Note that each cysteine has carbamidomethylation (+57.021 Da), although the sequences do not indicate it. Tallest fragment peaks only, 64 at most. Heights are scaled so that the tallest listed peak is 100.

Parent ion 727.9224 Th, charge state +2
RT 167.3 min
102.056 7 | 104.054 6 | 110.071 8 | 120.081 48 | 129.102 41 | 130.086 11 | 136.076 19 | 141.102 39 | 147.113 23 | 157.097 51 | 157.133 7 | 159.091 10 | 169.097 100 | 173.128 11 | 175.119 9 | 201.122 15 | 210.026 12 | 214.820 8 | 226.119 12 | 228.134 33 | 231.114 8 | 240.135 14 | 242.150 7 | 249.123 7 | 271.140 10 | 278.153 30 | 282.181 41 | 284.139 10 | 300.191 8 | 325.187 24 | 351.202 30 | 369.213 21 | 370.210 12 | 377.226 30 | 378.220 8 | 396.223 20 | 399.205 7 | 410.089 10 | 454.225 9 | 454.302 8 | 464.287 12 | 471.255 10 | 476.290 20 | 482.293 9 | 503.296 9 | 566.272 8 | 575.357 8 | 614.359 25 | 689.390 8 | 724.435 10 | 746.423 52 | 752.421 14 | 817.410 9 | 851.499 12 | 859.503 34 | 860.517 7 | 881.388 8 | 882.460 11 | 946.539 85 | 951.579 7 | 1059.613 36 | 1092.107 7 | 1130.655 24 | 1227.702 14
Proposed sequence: [+43.0058]-LAPALSLGNVVVMK
Probability: 0.90
Monoisotopic mass: 1453.8327 Da | Error: -1.7 ppm | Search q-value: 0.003 | Precursor neutral mass: 1453.830 Da
What each peak is: imm. M = 104.054 | a(1) = 129.102 | y(1)-17 = 130.086 | internal AP-28 = 141.102 | y(1) = 147.113 | b(1) = 157.097 | internal AP = 169.097 | internal LS-28 = 173.128 | internal LS = 201.122 | b(2) = 228.134 | internal VM = 231.114 | internal APA = 240.135 | internal GNV = 271.140 | y(2) = 278.153 | internal PAL = 282.181 | b(3) = 325.187 | internal PALS = 369.213 | internal GNVV = 370.210 | b(4) = 396.223 | y(4) = 476.290 | y(5) = 575.357 | y(12)^2 = 614.359 | y(7) = 746.423 | y(8) = 859.503 | y(9) = 946.539 | y(10) = 1059.613 | y(11) = 1130.655 | y(12) = 1227.702

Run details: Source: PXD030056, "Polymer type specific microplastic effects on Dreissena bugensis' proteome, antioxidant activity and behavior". Species sampled: Dreissena rostriformis bugensis. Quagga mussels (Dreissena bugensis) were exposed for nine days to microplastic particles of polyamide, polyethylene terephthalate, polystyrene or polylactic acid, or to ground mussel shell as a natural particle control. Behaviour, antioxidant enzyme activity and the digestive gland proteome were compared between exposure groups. Experimental condition: material: digestive gland. Proteins were proteolysed with trypsin. Mass spectrometer used: Q Exactive HF-X.